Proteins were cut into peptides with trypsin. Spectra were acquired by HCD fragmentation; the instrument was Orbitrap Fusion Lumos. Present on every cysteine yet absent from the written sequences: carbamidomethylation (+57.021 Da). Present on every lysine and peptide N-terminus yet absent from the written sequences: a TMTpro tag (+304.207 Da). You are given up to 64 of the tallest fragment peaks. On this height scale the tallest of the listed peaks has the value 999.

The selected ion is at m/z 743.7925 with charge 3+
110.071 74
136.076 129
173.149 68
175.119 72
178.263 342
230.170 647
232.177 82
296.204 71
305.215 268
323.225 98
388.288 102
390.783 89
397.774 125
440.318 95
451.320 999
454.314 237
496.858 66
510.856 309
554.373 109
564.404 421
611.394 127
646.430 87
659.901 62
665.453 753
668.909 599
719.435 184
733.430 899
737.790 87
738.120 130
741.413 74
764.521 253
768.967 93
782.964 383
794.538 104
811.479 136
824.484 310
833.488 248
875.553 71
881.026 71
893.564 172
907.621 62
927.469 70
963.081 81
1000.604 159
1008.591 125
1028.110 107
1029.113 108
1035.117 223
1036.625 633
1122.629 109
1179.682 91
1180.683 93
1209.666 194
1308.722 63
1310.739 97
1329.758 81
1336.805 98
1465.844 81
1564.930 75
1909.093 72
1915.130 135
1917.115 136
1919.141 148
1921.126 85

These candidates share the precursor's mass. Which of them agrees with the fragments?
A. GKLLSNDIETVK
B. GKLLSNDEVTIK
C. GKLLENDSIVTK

Answer: B, GKLLSNDEVTIK. b and y ions matched in the spectrum: 14 for A, 22 for B and 10 for C.

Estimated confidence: firm
Assignments: cleaved tag (305.215) | b2^2 (397.774) | y1 (451.320) | b3^2 (454.314) | b4^2 (510.856) | b5^2 (554.373) | y2 (564.404) | b6^2 (611.394) | b7-H2O^2 (659.901) | y3 (665.453) | b7^2 (668.909) | b8^2 (733.430) | precursor-H2O^3 (737.790) | precursor-NH3^3 (738.120) | y4 (764.521) | b9^2 (782.964) | b2 (794.538) | b10-H2O^2 (824.484) | b10^2 (833.488) | y5-H2O (875.553) | b11-H2O^2 (881.026) | y5 (893.564) | b3 (907.621) | y6 (1008.591) | y7 (1122.629) | y8 (1209.666) | b7 (1336.805) | b8 (1465.844) | b9 (1564.930)